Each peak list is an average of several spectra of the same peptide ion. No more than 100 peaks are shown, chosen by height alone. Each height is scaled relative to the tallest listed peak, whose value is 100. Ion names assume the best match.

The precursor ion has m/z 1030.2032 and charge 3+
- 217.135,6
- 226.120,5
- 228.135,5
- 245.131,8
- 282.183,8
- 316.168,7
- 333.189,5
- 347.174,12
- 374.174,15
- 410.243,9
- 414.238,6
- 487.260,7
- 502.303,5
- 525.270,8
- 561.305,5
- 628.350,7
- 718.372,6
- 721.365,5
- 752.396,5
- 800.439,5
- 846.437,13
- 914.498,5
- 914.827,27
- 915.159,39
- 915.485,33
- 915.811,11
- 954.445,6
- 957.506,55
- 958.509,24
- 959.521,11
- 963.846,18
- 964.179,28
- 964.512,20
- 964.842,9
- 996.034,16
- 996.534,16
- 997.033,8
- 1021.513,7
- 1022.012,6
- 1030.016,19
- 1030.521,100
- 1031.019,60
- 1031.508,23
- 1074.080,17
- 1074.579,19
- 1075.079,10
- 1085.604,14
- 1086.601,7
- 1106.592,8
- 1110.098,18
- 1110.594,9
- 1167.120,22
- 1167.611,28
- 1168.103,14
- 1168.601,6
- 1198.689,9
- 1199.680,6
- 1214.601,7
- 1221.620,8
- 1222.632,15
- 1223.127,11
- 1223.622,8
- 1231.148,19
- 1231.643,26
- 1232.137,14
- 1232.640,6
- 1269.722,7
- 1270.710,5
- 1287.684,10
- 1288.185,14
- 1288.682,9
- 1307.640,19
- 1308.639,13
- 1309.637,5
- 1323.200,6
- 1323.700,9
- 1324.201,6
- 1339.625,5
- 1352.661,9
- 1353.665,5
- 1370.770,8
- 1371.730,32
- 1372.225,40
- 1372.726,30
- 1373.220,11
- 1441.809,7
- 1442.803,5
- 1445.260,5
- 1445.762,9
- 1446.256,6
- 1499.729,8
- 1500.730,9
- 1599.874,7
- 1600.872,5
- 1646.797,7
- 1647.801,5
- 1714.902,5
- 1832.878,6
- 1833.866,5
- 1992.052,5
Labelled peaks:
y3 333.189
y5 561.305
y9 957.506
y10 1085.604
y11 1198.689
y12 1269.722
y13 1370.770
y14 1441.809
y16 1599.874
y16++ 800.439
y17 1714.902
y18++ 914.498
y19++ 996.034
y21++ 1074.080
y23++ 1167.120
y24++ 1231.148
y25++ 1287.684
y26++ 1323.200
y27++ 1371.730
y27+++ 914.827
y28++ 1445.260
y28+++ 963.846
b3 347.174
b6 628.350
y3-NH3 316.168
y24-NH3++ 1222.632
b22-NH3++ 1106.592
internal FP-CO 217.135
internal AGV 228.135
internal FP 245.131
internal PAL 282.183
internal PALQ 410.243
internal PALQD 525.270
y27+++ isotope 915.159
y27+++ 2nd isotope 915.485
y27+++ 3rd isotope 915.811
y9 isotope 958.509
y9 2nd isotope 959.521
y28+++ isotope 964.179
y28+++ 2nd isotope 964.512
y28+++ 3rd isotope 964.842
y19++ isotope 996.534
y19++ 2nd isotope 997.033
y21++ isotope 1074.579
y21++ 2nd isotope 1075.079
y10 isotope 1086.601
y23++ isotope 1167.611
y23++ 2nd isotope 1168.103
y23++ 3rd isotope 1168.601
y11 isotope 1199.680
y24-NH3++ isotope 1223.127
y24-NH3++ 2nd isotope 1223.622
y24++ isotope 1231.643
y24++ 2nd isotope 1232.137
y24++ 3rd isotope 1232.640
y12 isotope 1270.710
y25++ isotope 1288.185
y25++ 2nd isotope 1288.682
y26++ isotope 1323.700
y26++ 2nd isotope 1324.201
y27++ isotope 1372.225
y27++ 2nd isotope 1372.726
y27++ 3rd isotope 1373.220
y14 isotope 1442.803
y28++ isotope 1445.762
y28++ 2nd isotope 1446.256
y16 isotope 1600.872
Top candidate: AQFPALQDAGVYLDSAATALKPEAVVEASR [confident]
Chemical formula: C137H218N36O45
Theoretical neutral mass: 3087.5877 Da
Bond coverage: 19 of 29

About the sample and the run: The sample material stems from Escherichia coli. The technique used to fragment the peptides was HCD.